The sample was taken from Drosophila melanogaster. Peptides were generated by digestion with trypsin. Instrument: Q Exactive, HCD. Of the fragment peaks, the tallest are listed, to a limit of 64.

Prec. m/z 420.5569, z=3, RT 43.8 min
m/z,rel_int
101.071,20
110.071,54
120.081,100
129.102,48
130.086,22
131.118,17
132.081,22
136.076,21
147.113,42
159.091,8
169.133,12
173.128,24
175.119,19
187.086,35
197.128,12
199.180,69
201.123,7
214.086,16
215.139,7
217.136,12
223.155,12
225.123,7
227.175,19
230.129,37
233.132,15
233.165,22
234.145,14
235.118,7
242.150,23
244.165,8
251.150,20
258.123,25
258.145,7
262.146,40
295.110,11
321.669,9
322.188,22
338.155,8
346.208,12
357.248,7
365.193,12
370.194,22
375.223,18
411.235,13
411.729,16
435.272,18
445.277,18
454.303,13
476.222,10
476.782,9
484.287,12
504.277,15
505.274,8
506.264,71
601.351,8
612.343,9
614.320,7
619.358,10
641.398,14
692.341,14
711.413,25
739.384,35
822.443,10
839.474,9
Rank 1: LFM[+15.9949]LPHKDSR, 99%
Precursor mass error: -0.3 ppm; Intensity explained: 21%; Cleavages seen: 4 of 9; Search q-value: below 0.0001; Species: Drosophila melanogaster; Precursor neutral mass: 1258.649 Da
Matched peaks: 110.071 = imm H | 120.081 = imm F | 175.119 = y1 | 233.165 = a2 | 321.669 = y5++ | 370.194 = y6++ | 505.274 = y4 | 739.384 = y6